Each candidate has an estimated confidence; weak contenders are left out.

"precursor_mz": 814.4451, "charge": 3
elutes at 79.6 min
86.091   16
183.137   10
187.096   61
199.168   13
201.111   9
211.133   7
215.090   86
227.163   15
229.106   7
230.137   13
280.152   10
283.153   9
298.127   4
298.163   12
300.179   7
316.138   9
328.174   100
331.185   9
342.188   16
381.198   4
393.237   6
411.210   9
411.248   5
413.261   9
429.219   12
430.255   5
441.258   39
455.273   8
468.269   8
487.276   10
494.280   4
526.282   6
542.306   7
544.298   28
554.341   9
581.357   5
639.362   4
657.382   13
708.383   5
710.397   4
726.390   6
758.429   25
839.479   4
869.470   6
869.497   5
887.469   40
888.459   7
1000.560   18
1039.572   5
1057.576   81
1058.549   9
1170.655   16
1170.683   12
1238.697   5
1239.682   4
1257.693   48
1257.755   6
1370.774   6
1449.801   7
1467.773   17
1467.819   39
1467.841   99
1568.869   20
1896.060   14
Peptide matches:
  DVLLLD(+57.02)VTPLSLGIETLGGVMTK 35%
Precursor neutral mass: 2440.313 Da
Peaks accounted for:
mz,ion
215.090,b2
230.137,y2-H2O
300.179,a3
328.174,b3
411.248,int(VTPL)
413.261,a4
441.258,b4
468.269,int(PLSLG)
544.298,y11-H2O++
554.341,b5
581.357,int(PLSLGI)
708.383,b6-H2O
726.390,b6
758.429,y15++
1057.576,y20++

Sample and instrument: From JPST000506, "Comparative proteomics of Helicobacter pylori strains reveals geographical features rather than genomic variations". The sample: organism: Helicobacter pylori. Proteolytic enzyme: trypsin.